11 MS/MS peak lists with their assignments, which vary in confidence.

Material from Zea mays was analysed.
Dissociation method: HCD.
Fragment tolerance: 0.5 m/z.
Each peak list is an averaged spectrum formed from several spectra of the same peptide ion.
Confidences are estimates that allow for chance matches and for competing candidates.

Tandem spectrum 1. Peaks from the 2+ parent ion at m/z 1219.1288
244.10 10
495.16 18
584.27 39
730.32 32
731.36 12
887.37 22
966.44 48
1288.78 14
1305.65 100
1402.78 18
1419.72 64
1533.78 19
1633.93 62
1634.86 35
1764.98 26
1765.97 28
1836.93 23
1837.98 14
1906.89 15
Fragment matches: y_6 = 730.32, y_8 = 966.44, y_11 = 1305.65, y_12 = 1419.72, y_14 = 1633.93, y_15 = 1764.98, y_17 = 1906.89, b_18 = 1836.93, y_11-NH3 = 1288.78, y_12-NH3 = 1402.78, b_7-H2O = 584.27, b_10-H2O = 887.37, y_6 13C = 731.36, y_14 13C = 1634.86, y_15 13C = 1765.97, b_18 13C = 1837.98
Possible sequences:
  STVAATAAMTINPELHVEALQNR - 0.90

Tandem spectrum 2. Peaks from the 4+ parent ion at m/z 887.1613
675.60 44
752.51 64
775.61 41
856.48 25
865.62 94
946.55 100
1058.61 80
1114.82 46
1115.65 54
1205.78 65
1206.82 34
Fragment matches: y_10 = 1205.78, y_19++ = 1114.82, b_8 = 946.55, y_10 13C = 1206.82
Possible sequences:
  SDFREPVN[Deamidated]IGSDEMVSMNEMAEIVLGFEDRK - 0.40
  SDFREPVNIGSDEMVSMN[Deamidated]EMAEIVLGFEDRK - 0.20

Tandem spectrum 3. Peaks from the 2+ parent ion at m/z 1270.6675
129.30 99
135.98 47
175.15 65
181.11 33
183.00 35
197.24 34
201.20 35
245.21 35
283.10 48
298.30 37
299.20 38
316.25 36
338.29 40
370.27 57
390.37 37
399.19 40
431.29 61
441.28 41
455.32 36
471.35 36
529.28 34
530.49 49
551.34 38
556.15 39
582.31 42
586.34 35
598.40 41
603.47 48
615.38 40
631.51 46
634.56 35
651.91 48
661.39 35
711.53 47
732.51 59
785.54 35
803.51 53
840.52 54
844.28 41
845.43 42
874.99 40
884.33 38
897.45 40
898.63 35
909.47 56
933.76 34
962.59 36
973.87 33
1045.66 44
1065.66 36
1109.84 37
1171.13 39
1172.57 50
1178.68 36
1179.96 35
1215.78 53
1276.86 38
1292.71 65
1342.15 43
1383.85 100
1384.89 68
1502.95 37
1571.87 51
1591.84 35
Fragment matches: y_3 = 390.37, y_5 = 603.47, y_7 = 803.51, y_9 = 1045.66, y_11 = 1215.78, y_13 = 1383.85, y_15 = 1571.87, b_5 = 370.27, b_7 = 582.31, b_8 = 711.53, b_9 = 840.52, y_13 13C = 1384.89
Possible sequences:
  VAAAGVLEEEGMPAGLLETVNVDKK - 0.90

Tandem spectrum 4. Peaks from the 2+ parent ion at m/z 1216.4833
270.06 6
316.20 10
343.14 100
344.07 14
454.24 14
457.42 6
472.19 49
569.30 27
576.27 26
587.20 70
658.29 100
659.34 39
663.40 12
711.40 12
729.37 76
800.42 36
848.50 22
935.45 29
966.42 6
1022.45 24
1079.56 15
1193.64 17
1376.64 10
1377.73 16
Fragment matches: y_6 = 576.27, y_7 = 663.40, y_10 = 848.50, y_11 = 935.45, y_12 = 1022.45, y_13 = 1079.56, y_15 = 1193.64, y_18-H2O = 1376.64, y_18-NH3 = 1377.73
Possible sequences:
  S[Phospho]AAAEDAAAAEGGSGGGSSGAGSSEGGAR - 0.50
  SAAAEDAAAAEGGS[Phospho]GGGSSGAGSSEGGAR - 0.40

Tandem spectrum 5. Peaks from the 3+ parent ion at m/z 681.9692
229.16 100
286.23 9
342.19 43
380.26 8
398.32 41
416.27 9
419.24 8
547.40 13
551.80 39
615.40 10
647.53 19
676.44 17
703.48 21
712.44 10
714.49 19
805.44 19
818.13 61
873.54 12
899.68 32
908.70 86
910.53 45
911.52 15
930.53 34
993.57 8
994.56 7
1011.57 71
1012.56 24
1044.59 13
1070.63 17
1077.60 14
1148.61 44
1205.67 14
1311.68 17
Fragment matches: y_4 = 547.40, y_5 = 676.44, y_7 = 910.53, y_8 = 1011.57, y_9 = 1148.61, y_10 = 1311.68, y_13+++ = 551.80, y_14++ = 908.70, b_2 = 229.16, y_2-NH3 = 286.23, y_8-H2O = 993.57, y_10-H2O++ = 647.53, y_13-H2O++ = 818.13, y_14-H2O++ = 899.68, y_7 13C = 911.52, y_8 13C = 1012.56
Possible sequences:
  VEYPEDYHTFSEEDRK - 0.90

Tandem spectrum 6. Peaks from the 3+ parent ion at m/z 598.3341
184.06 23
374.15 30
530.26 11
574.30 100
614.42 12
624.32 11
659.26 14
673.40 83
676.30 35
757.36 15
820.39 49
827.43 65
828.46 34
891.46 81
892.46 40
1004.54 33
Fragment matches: y_3 = 374.15, y_5 = 574.30, y_6 = 673.40, y_7 = 820.39, y_8 = 891.46, y_9 = 1004.54, b_6 = 676.30, y_11-H2O++ = 614.42, b_5-H2O = 530.26, b_6-NH3 = 659.26, y_8 13C = 892.46
Possible sequences:
  TFTPTQLLAM[Oxidation]VLSNLK - 0.90

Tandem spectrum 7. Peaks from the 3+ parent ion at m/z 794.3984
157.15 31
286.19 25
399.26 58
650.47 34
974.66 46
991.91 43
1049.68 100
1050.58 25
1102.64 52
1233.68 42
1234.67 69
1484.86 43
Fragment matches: y_9 = 974.66, y_11 = 1234.67, y_13 = 1484.86, y_18++ = 991.91, y_19++ = 1049.68, b_4 = 399.26
Possible sequences:
  VALDVAEAQHLMEGLDWQ[Deamidated]GAVK - 0.35
  VALDVAEAQ[Deamidated]HLMEGLDWQGAVK - 0.25

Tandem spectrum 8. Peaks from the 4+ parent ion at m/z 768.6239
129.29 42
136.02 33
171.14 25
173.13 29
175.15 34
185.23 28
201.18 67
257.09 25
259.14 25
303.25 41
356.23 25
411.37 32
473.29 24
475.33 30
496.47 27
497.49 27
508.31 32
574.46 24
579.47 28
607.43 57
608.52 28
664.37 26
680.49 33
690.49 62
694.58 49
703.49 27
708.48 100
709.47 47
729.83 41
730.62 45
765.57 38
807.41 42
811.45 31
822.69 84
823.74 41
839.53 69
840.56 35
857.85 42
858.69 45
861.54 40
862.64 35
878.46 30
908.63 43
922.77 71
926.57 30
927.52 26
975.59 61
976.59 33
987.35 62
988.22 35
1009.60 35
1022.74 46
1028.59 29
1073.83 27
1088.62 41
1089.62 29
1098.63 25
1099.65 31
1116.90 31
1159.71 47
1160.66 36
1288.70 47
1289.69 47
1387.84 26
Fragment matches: y_2 = 303.25, y_4 = 475.33, y_5 = 574.46, y_6 = 703.49, y_8 = 861.54, y_9 = 975.59, y_10 = 1088.62, y_11 = 1159.71, y_12 = 1288.70, y_13 = 1387.84, y_13++ = 694.58, y_14++ = 729.83, y_15++ = 765.57, y_17++ = 858.69, y_21++ = 1073.83, b_4 = 508.31, b_5 = 607.43, b_6 = 708.48, b_7 = 839.53, b_8 = 926.57, b_10 = 1098.63, b_15++ = 807.41, b_6-H2O = 690.49, b_9-H2O = 1009.60, a_1 = 129.29, a_5 = 579.47, y_24+++ or y_16++ = 822.69, b_5 13C = 608.52, b_6 13C = 709.47, b_7 13C = 840.56, y_9 13C = 976.59, y_10 13C = 1089.62, y_11 13C = 1160.66, y_12 13C = 1289.69
Possible sequences:
  RFGFVTMSTAEEAN[Deamidated]AAVEALNGTEVGDRK - 0.90
  RFGFVTMSTAEEANAAVEALN[Deamidated]GTEVGDRK - 0.05

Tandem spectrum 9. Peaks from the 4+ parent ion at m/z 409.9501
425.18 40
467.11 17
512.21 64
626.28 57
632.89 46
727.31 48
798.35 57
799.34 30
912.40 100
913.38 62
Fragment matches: y_3 = 425.18, y_4 = 512.21, y_5 = 626.28, y_6 = 727.31, y_7 = 798.35, y_8 = 912.40, y_12++ = 632.89, y_7 13C = 799.34, y_8 13C = 913.38
Possible sequences:
  SAVDSGAHNATNSLHR - 0.90

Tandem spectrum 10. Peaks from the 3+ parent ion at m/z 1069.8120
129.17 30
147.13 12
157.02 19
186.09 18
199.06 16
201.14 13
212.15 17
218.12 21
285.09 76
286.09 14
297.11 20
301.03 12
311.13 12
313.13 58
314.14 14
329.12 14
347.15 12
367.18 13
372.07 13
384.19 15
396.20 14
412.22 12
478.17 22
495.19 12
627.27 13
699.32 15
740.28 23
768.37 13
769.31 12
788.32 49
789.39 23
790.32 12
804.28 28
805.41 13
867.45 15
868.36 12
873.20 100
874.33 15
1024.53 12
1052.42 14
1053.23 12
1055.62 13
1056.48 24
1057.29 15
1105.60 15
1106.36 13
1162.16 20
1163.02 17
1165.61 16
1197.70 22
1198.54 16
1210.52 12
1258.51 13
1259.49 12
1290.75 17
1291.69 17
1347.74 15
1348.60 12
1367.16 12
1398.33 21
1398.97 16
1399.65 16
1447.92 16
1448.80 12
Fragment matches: y_1 = 147.13, y_2 = 218.12, y_3 = 347.15, y_4 = 478.17, y_7 = 788.32, y_18++ = 1056.48, b_2 = 157.02, b_4 = 313.13, b_5 = 412.22, b_7 = 627.27, y_3-H2O = 329.12, b_6-H2O = 495.19, b_12-H2O = 1165.61, a_3 = 186.09, a_4 = 285.09, a_5 = 384.19, a_2 or y_1-H2O = 129.17, y_10 or b_22++ = 1210.52, y_7 13C = 789.39
Possible sequences:
  VGGVVTNWALVSMN[Deamidated]HDTQSC[Carbamidomethyl]M[Oxidation]DPNVMEAK - 0.40
  VGGVVTN[Deamidated]WALVSMNHDTQSC[Carbamidomethyl]M[Oxidation]DPNVMEAK - 0.30
  VGGVVTNWALVSMNHDTQ[Deamidated]SC[Carbamidomethyl]M[Oxidation]DPNVMEAK - 0.25

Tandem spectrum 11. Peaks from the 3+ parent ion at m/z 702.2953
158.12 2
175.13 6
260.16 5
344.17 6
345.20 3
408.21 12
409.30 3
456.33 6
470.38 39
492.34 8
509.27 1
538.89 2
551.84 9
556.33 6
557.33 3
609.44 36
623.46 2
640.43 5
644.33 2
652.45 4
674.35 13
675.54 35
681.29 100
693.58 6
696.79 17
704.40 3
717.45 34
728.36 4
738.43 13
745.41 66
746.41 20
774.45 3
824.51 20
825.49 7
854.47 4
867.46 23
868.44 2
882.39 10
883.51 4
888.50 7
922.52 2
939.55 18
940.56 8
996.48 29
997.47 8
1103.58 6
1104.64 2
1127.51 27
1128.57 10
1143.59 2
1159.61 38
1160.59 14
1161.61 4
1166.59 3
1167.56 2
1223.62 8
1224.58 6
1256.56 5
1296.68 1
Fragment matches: y_1 = 175.13, y_4 = 556.33, y_6 = 774.45, y_7 = 888.50, y_9 = 1166.59, y_10 = 1223.62, b_6 = 674.35, b_7 = 745.41, b_8 = 882.39, b_9 = 939.55, b_9++ = 470.38, b_10++ = 551.84, b_11++ = 609.44, y_1-NH3 = 158.12, b_7-NH3 = 728.36, a_8 = 854.47, y_4 13C = 557.33, b_7 13C = 746.41, b_9 13C = 940.56, y_9 13C = 1167.56, y_10 13C = 1224.58
Possible sequences:
  RNEC[Carbamidomethyl]GGAHGYDNAFFSM[Oxidation]R - 0.99